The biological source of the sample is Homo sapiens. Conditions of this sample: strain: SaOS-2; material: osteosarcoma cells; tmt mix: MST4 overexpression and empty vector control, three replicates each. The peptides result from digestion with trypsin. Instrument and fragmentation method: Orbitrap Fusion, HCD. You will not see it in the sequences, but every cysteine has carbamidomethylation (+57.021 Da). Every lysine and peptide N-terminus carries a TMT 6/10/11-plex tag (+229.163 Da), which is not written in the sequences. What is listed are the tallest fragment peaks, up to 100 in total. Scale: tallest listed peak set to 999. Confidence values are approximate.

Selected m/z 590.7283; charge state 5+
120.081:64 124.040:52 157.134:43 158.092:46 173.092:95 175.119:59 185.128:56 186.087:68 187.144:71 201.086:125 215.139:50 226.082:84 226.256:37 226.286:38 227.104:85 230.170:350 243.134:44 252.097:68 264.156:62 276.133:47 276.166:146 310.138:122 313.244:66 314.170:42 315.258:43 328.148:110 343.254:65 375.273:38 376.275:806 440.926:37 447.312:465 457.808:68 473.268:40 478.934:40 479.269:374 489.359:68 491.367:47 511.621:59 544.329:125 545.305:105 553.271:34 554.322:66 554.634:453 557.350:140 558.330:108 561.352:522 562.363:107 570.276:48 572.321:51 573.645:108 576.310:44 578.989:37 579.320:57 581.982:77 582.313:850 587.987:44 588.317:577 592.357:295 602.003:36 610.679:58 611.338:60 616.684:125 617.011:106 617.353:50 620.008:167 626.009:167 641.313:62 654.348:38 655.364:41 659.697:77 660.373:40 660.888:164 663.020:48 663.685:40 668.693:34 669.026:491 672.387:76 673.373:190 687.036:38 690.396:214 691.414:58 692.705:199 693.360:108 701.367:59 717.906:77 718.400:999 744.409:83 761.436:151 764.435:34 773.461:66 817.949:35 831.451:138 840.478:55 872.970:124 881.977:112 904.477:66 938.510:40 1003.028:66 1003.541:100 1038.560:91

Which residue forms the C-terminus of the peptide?
Lysine [K].

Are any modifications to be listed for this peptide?
Modifications to report: none.

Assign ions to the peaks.
376.275 (y(1)), 447.312 (y(2)), 561.352 (y(3)), 690.396 (y(4)), 761.436 (y(5)), 343.254 (b(1)), 557.350 (b(3)), 457.808 (b(4)(2+)), 592.357 (b(7)(2+)), 660.888 (b(8)(2+)), 440.926 (b(8)(3+)), 718.400 (b(9)(2+)), 479.269 (b(9)(3+)), 511.621 (b(10)(3+)), 831.451 (b(11)(2+)), 554.634 (b(11)(3+)), 881.977 (b(12)(2+)), 588.317 (b(12)(3+)), 938.510 (b(13)(2+)), 626.009 (b(13)(3+)), 1003.028 (b(14)(2+)), 669.026 (b(14)(3+)), 1038.560 (b(15)(2+)), 692.705 (b(15)(3+)), 544.329 (y(3)-NH3), 672.387 (y(4)-H2O), 673.373 (y(4)-NH3), 744.409 (y(5)-NH3), 872.970 (b(12)-H2O(2+)), 315.258 (a(1)), 157.134 (internal AI-CO), 158.092 (internal NA-CO), 173.092 (internal EA-CO), 185.128 (internal AI), 186.087 (internal NA), 187.144 (internal TL-CO), 201.086 (internal EA), 215.139 (internal TL), 227.104 (internal PE), 243.134 (internal LE), 310.138 (internal PET-H2O), 314.170 (internal LEA), 328.148 (internal PET), 570.276 (internal PETLE), 641.313 (internal PETLEA), 230.170 (tag ion)

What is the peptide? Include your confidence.
IVDKPGDHDPETLEAIAENAK 99%

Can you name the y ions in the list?
y1, y2, y3, y4 and y5.

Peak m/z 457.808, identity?
The ion b(4)(2+) accounts for m/z 457.808: the first 4 residues (IVDK), charge 2+.